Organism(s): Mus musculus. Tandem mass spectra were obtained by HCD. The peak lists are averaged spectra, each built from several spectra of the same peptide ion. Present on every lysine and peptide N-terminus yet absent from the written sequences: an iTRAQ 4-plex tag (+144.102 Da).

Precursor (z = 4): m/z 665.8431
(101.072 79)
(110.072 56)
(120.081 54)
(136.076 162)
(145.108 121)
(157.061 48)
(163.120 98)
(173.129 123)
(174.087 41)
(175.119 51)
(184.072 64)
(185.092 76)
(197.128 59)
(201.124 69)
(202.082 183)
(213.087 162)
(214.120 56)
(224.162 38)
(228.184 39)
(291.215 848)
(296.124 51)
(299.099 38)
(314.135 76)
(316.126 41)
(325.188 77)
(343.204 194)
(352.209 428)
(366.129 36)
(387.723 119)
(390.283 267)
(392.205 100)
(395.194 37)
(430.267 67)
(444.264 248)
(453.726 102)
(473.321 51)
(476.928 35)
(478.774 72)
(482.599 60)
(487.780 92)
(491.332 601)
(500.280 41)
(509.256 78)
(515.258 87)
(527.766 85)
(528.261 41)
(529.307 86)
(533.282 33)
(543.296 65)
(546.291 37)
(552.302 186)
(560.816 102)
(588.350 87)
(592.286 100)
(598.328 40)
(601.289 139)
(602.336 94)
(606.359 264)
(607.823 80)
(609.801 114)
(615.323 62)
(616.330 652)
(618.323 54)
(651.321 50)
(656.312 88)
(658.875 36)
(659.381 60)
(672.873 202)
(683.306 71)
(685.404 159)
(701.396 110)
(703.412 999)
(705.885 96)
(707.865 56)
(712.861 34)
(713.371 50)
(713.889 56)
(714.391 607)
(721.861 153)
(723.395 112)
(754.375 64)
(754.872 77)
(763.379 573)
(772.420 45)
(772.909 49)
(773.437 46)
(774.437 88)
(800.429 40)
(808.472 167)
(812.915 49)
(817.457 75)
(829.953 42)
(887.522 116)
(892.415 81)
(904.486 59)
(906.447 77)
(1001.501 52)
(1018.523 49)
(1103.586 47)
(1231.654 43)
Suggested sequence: SKSNS(+79.97)LSEQLTVNSNPDTVK
P(correct): 0.45
Could also be: SKS(+79.97)NSLSEQLTVNSNPDTVK - 0.30; S(+79.97)KSNSLSEQLTVNSNPDTVK - 0.25
Taxon: Mus musculus
Assigned peaks (top candidate): 101.072 Imm-Q, 145.108 intact tag, 173.129 internal LS-CO, 174.087 internal SN-CO, 184.072 internal SN-H2O, 185.092 internal PD-CO, 201.124 internal LS, 202.082 internal SN, 213.087 internal PD, 214.120 internal VN, 291.215 y1, 296.124 internal PDT-H2O, 314.135 internal PDT, 316.126 internal NSN, 343.204 y5-H2O++, 352.209 y5++, 387.723 b5-H3PO4++, 390.283 y2, 444.264 b6-H3PO4++, 473.321 y3-H2O, 487.780 b7-H3PO4++, 491.332 y3, 527.766 b7-H2O++, 528.261 b7-H2O++ M+1, 552.302 b8-H3PO4++, 588.350 y4-H2O, 592.286 b8-H2O++, 601.289 b8++, 606.359 y4, 616.330 b9-H3PO4++, 656.312 b9-H2O++, 672.873 b10-H3PO4++, 685.404 y5-H2O, 703.412 y5, 712.861 b10-H2O++, 713.371 b10-H2O++ M+1, 721.861 b10++, 723.395 b11-H3PO4++, 763.379 b11-H2O++, 774.437 b5-H3PO4, 800.429 y6-NH3, 812.915 b12-H2O++, 817.457 y6, 829.953 b13-H3PO4++, 887.522 b6-H3PO4, 904.486 y7, 1001.501 y8-NH3, 1018.523 y8, 1103.586 b8-H3PO4, 1231.654 b9-H3PO4